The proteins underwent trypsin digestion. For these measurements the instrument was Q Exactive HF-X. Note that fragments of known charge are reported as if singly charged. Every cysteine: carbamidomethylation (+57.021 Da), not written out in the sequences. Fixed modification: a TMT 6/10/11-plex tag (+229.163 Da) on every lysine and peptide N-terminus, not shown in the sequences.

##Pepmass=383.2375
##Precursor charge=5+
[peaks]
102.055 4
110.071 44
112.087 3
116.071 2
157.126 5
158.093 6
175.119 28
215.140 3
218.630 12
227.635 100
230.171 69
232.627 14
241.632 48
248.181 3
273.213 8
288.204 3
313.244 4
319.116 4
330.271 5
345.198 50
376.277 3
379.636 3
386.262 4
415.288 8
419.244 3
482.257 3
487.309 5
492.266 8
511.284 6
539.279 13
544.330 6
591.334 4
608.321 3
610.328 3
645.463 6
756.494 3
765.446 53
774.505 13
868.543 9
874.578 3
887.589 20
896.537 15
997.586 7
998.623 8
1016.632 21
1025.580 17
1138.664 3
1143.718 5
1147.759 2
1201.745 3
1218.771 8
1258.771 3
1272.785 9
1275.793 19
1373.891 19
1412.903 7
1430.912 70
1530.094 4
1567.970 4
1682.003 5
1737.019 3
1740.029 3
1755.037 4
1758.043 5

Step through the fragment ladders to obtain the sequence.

Given a precursor m/z of 383.2375 and a charge of 5+, the neutral mass equals 1911.151 Da.

For the y series, read from the C-terminus and start from water plus a proton (19.018):
y1 175.119: +156.101 = R
y2 288.204: +113.085 = L/I
y3 645.463: +357.259 = K(+229.16)
y4 774.505: +129.042 = E
y5 887.589: +113.084 = L/I
y6 1016.632: +129.043 = E
y7 1373.891: +357.259 = K(+229.16)
y8 1430.912: +57.021 = G
y9 1567.970: +137.058 = H
Remaining mass between the last y ion and MH+: 344.19 = D with the terminal +229.16

Here is the b series, read from the N-terminus and starting from a proton (1.007):
b1 345.198: +344.191 = D with the terminal +229.16
b2 482.257: +137.059 = H
b3 539.279: +57.022 = G
b4 896.537: +357.258 = K(+229.16)
b5 1025.580: +129.043 = E
b6 1138.664: +113.084 = L/I

Result: DHGKELEKLR, 1911.151 Da (calculated). Note that the steps do not separate L from I.

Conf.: 0.99
Fragment assignments: imm E (102.055), imm H (110.071), imm R-NH3 (112.087), y1-NH3 (158.093), y1 (175.119), tag ion (230.171), b2-H2O(2+) (232.627), b2(2+) (241.632), y2 (288.204), b1 (345.198), parent-H2O(5+) (379.636), GK internal (415.288), b2 (482.257), KE internal (487.309), a3 (511.284), b3 (539.279), GKE internal (544.330), y3 (645.463), y4-H2O (756.494), y4 (774.505), a4 (868.543), y5 (887.589), b4 (896.537), a5 (997.586), y6-H2O (998.623), y6 (1016.632), b5 (1025.580), b6 (1138.664), y7 (1373.891), y8-H2O (1412.903), y8 (1430.912), y9 (1567.970)